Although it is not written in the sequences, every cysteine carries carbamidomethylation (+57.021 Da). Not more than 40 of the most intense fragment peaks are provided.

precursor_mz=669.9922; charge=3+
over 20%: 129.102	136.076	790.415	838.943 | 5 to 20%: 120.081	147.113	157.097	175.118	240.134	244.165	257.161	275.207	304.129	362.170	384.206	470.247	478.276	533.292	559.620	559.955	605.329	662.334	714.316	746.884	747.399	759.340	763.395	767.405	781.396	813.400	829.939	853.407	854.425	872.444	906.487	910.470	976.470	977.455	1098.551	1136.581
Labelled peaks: Imm-F 120.081, y1-H2O 129.102, Imm-Y 136.076, y1 147.113, y2 275.207, a3 304.129, y4 533.292, y14+++ 559.620, y14+++ M+1 559.955, y5 662.334, y12++ 746.884, b7 759.340, y13-H2O++ 781.396
Rank 1: (-17.03)-QGYPSSRLPEFTEEEKK, probability 0.99
Modified residues: cyclisation to pyroglutamate on the N-terminus | Molecular formula: C89H134N22O31 | Theoretical neutral mass: 2006.9585 Da | Precursor mass error: -1.9 ppm | Explained intensity: 47% | Species: Homo sapiens | Observed mass: 2006.955 Da

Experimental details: Taxonomy: Homo sapiens. Sample details: clinical group: histologically normal; time: fetal; material: gut; extract: basic reversed-phase peptide fractionation; method: basic reversed-phase fractionation, LTQ Orbitrap Elite; fraction: 14. Digestion protease: trypsin. Fragmentation | HCD.